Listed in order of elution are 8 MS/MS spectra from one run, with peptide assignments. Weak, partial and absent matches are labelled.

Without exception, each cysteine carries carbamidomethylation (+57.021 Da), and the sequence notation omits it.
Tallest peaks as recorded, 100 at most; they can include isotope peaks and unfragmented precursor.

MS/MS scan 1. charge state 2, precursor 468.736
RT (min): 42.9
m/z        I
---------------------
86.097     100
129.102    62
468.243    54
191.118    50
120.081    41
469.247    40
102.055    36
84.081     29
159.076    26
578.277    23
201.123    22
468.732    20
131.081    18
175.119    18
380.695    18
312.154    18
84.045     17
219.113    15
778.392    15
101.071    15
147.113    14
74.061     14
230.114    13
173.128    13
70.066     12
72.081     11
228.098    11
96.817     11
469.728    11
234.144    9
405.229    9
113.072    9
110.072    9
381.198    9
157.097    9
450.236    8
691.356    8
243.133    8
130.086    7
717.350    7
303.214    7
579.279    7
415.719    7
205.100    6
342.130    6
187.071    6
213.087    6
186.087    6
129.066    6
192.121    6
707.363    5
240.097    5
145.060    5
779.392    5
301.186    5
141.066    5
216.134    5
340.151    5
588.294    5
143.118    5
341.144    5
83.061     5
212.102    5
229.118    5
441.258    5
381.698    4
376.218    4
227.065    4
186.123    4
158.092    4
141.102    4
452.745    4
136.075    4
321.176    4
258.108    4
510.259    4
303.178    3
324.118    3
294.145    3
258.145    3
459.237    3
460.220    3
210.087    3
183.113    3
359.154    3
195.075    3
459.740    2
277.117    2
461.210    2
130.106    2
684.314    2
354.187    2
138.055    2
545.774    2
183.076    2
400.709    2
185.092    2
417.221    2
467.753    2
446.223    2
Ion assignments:
147.113  y1+
578.277  y6+
691.356  y7+
778.392  y8+
159.076  b2+
129.102  y1-H2O+
130.086  y1-NH3+
380.695  y8-H2O++
141.066  b2-H2O+
228.098  b3-H2O+
74.061  a1+
131.081  a2+
460.220  precursor-NH3++
468.732  precursor++
258.145  int. GSI
84.081  Imm-K-NH3
86.097  Imm-L/I
130.106  y1-H2O+ M+1
381.198  y8-H2O++ M+1
381.698  y8-H2O++ M+2
579.279  y6+ M+1
779.392  y8+ M+1
Best candidate: TGSIGDTGTK
Confidence in the match: 80%

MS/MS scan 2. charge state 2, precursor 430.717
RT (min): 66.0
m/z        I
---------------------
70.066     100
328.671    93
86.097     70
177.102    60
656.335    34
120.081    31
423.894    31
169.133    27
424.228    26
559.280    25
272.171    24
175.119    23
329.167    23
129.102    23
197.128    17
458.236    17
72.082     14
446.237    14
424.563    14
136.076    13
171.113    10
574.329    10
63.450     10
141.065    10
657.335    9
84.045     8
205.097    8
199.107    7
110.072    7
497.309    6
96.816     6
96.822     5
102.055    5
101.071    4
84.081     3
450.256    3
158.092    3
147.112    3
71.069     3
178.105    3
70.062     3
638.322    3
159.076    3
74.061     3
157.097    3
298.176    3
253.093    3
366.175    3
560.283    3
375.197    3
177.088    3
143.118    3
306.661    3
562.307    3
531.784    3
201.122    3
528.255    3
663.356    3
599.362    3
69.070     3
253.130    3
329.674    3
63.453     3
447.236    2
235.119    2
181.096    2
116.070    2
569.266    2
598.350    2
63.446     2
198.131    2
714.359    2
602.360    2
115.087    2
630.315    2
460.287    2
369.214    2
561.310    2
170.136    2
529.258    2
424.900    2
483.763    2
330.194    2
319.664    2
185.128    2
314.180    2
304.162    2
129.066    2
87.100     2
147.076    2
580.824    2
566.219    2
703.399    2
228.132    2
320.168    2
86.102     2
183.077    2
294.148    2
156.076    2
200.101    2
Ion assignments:
175.119  y1+
272.171  y2+
458.236  y4+
559.280  y5+
656.335  y6+
328.671  y6++
205.097  b2+
158.092  y1-NH3+
638.322  y6-H2O+
319.664  y6-H2O++
177.102  a2+
171.113  int. PT-CO
181.096  int. PT-H2O
199.107  int. PT
70.066  Imm-P
74.061  Imm-T
84.045  Imm-E-H2O
102.055  Imm-E
120.081  Imm-F
71.069  Imm-P M+1
178.105  a2+ M+1
560.283  y5+ M+1
657.335  y6+ M+1
Best candidate: GFPTEGPR
Confidence in the match: 60%

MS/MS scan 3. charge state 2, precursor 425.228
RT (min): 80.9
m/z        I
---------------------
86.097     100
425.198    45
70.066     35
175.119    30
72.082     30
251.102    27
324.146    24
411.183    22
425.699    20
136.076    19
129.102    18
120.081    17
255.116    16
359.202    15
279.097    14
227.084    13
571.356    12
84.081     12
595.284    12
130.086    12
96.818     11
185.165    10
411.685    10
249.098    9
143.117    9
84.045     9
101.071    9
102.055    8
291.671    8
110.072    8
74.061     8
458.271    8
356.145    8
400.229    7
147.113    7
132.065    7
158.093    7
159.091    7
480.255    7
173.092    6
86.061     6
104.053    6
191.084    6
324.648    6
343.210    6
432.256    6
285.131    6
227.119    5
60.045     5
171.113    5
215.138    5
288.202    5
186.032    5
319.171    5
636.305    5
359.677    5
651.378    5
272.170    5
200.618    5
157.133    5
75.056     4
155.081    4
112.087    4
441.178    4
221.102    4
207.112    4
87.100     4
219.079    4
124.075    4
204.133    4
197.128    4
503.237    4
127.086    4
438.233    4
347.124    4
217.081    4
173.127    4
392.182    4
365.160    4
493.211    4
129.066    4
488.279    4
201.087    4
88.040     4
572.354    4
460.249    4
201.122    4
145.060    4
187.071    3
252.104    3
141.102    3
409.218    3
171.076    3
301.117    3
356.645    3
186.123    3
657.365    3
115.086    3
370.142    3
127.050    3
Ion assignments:
175.119  y1+
359.202  y3+
458.271  y4+
571.356  y5+
279.097  b2+
392.182  b3+
158.093  y1-NH3+
88.040  a1+
251.102  a2+
60.045  Imm-S
70.066  Imm-P
72.082  Imm-V
86.097  Imm-L/I
112.087  Imm-R-NH3
136.076  Imm-Y
87.100  Imm-L/I M+1
252.104  a2+ M+1
572.354  y5+ M+1
Best candidate: DYLVPSR
Confidence in the match: 75%

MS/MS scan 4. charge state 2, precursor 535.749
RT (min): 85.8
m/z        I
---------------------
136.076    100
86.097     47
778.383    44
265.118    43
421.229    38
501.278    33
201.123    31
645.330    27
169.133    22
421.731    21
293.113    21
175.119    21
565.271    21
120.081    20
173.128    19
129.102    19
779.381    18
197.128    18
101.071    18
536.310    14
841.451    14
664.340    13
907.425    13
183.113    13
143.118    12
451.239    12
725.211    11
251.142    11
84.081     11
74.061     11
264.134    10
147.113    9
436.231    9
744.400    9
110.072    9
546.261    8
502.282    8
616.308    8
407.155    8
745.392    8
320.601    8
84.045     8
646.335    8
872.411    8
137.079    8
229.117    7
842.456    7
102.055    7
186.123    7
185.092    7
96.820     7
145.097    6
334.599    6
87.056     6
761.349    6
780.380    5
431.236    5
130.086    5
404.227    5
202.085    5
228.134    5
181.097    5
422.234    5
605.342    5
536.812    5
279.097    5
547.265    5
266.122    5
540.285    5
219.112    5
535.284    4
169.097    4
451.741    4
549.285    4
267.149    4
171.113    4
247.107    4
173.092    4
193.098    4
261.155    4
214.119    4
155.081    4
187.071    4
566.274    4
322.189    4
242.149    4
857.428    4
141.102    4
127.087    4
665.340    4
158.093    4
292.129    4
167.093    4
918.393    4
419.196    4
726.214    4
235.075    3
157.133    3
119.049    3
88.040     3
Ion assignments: -
Best candidate: unidentified

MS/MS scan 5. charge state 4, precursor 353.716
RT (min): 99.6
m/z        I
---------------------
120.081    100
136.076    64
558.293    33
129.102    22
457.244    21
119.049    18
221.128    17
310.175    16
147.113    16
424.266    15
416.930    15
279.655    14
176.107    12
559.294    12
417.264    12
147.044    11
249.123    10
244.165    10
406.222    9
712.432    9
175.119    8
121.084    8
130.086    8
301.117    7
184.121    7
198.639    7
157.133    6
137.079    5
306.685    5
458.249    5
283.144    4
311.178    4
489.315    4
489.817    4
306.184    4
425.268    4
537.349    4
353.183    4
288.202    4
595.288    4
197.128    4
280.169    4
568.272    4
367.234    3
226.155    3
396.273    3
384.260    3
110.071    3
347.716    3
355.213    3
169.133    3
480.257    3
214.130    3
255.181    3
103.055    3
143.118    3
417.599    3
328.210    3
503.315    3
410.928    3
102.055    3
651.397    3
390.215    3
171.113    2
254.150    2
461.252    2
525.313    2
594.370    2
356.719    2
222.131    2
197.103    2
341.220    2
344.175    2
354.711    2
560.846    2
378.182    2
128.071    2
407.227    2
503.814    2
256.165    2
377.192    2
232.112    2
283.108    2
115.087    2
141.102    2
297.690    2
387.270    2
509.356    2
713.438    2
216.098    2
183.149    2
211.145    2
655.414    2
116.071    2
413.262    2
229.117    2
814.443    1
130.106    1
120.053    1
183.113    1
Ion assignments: -
Best candidate: no peptide assigned

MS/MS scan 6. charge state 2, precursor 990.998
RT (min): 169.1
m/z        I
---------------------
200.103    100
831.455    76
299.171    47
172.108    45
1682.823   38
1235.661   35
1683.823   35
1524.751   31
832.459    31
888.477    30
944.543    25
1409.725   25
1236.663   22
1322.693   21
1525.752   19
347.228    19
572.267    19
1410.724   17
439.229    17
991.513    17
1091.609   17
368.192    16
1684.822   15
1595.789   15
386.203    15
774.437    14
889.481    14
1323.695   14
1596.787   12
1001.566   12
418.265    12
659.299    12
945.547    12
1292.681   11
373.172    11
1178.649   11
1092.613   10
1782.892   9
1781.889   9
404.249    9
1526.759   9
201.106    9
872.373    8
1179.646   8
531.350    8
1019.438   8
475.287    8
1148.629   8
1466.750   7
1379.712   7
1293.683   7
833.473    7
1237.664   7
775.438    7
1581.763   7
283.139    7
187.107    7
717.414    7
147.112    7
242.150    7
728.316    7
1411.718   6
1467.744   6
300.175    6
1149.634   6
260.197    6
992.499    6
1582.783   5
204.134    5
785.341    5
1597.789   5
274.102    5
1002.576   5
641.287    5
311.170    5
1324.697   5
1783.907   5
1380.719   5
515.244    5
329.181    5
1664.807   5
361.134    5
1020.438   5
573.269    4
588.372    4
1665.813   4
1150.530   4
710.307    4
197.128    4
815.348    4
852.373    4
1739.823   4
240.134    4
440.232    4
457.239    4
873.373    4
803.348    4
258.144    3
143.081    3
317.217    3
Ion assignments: -
Best candidate: not identified

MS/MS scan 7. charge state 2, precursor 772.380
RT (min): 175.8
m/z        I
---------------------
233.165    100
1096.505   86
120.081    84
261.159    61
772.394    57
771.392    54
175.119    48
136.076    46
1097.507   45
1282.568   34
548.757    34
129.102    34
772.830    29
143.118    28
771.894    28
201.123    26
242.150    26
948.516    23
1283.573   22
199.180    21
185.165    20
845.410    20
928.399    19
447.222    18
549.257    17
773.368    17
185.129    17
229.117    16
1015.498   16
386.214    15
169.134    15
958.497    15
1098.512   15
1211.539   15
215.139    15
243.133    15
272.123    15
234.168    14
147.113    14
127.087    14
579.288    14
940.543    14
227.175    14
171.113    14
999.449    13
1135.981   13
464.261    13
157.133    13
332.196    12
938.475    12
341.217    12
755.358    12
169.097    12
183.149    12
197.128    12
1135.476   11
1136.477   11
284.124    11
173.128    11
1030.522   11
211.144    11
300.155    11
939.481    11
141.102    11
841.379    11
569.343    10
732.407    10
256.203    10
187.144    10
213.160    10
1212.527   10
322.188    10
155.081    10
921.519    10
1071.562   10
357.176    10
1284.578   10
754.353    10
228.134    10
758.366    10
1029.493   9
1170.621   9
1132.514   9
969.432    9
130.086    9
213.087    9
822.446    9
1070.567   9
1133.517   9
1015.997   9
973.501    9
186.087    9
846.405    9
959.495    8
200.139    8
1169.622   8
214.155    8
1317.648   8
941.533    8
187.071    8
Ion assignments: -
Best candidate: unknown

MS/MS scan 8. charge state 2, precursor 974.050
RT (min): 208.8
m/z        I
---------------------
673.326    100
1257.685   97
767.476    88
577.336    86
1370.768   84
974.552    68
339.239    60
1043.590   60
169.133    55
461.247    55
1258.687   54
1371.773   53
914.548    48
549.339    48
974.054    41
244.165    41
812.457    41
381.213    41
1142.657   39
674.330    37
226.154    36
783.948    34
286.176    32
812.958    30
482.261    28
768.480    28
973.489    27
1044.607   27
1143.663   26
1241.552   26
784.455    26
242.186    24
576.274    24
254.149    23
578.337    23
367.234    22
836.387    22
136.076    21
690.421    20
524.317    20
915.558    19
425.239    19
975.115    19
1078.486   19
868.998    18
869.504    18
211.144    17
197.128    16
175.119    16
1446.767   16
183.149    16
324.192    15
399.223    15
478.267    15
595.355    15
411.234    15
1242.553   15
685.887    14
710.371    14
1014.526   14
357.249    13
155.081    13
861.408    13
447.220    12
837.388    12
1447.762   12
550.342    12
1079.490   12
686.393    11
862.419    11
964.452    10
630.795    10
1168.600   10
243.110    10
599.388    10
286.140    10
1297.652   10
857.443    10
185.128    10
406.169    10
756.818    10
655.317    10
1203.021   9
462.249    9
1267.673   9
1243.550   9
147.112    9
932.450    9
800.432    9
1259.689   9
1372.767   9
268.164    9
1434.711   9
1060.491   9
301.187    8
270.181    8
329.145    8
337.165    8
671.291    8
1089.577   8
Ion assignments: -
Best candidate: not identified

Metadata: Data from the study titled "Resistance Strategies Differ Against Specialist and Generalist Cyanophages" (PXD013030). The study examines how naturally resistant marine Synechococcus cyanobacteria resist infection by specialist and generalist cyanophages, and whether resistance acts outside the cell (blocking entry) or inside it (arrest during infection). Proteomics was run on cyanobacterial cultures infected with cyanophages, plus an uninfected culture. Recorded for this sample: organism: Synechococcus; treatment: cyanophage infection. Protein cleavage by trypsin. The spectra come from Q Exactive, and fragmentation was by HCD.